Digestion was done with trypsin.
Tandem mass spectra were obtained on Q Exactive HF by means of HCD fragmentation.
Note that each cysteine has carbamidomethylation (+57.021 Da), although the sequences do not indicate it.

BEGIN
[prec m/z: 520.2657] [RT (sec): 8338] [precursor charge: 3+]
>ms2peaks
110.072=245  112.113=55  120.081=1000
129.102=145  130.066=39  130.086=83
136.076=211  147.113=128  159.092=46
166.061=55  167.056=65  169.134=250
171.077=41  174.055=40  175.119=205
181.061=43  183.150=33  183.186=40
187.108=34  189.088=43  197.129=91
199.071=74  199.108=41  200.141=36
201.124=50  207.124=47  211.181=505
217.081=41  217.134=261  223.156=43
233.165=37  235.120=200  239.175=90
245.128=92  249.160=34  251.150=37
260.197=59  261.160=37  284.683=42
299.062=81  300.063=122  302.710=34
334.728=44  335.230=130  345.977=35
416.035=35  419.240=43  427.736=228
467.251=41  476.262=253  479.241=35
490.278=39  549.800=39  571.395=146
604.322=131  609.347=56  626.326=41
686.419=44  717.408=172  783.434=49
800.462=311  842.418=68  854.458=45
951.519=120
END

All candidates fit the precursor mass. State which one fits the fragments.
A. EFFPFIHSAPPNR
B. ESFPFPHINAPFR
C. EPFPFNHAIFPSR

The peptide is ESFPFPHINAPFR (B).

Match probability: 0.99
Ion assignments: 120.08 [imm. F]; 476.26 [y8++]; 110.07 [imm. H]; 427.74 [y7++]; 175.12 [y1]; 717.41 [y6]; 604.32 [y5]; 951.52 [y8]; 199.07 [b2-H2O]; 854.46 [y7]; 189.09 [a2]; 419.24 [y3]; 217.08 [b2]; 490.28 [y4]; 549.80 [y9++]; 479.24 [int(PFPH)]